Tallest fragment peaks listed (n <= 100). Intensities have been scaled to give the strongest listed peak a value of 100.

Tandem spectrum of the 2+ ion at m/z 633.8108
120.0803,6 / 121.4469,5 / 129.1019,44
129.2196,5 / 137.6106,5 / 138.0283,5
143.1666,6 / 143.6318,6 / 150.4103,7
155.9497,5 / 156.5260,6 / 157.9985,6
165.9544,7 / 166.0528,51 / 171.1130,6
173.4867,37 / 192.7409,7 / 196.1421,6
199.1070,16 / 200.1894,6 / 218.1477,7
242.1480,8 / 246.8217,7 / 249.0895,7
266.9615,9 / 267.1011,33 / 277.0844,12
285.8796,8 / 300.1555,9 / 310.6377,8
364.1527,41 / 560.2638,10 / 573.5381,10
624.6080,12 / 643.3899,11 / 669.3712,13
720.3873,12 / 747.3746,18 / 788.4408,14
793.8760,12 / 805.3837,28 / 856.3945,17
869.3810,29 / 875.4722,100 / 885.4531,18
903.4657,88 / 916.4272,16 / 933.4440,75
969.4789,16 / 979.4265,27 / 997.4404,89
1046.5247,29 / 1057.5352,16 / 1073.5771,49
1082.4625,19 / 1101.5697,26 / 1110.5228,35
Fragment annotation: 166.0528 y1; 267.1011 y2; 364.1527 y3; 869.3810 y7; 997.4404 y8; 1110.5228 y9; 669.3712 b6; 903.4657 b8; 1101.5697 b10; 249.0895 y2-H2O; 300.1555 y3-CH4SO; 805.3837 y7-CH4SO; 933.4440 y8-CH4SO; 979.4265 y8-H2O; 1046.5247 y9-CH4SO; 885.4531 b8-H2O; 129.1019 a2; 875.4722 a8; 1073.5771 a10; 171.1130 internal-PT-CO; 199.1070 internal-PT; 242.1480 internal-IQ; 120.0803 F immonium
Candidate sequences:
* GVIQDRFSPTM[Oxidation]	0.99
Matched intensity: 70% | Backbone bonds with an ion: 7 of 10 | Species: Homo sapiens

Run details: Sample species: Homo sapiens. The sample: run type: fraction series; strain: SK-N-MC expressing HLA-A*02:01; material: cells; health: Ewing sarcoma; treatment: untreated; extract: HLA class I peptides (bb7.2 immunoprecipitation); fraction: 9. The peptides were measured without protease digestion. Spectrometer: Orbitrap Fusion.